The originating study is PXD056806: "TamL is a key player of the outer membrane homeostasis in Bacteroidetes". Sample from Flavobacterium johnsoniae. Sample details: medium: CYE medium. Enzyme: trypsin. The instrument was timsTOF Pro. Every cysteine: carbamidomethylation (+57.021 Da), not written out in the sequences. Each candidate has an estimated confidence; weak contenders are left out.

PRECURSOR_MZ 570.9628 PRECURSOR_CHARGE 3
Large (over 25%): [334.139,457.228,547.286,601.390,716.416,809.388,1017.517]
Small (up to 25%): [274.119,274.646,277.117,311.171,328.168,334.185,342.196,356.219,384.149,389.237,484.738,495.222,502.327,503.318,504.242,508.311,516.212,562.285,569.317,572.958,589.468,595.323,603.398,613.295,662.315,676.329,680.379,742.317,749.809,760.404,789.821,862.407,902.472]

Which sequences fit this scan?
1. AKFEAFDWDVLEIK, 99%

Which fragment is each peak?
FE internal: 277.117
AFD internal: 334.139
LEI internal: 356.219
y3: 389.237
DVLE internal: 457.228
FEAF internal: 495.222
y4: 502.327
b5: 547.286
y5: 601.390
y6: 716.416
b7: 809.388
y8: 1017.517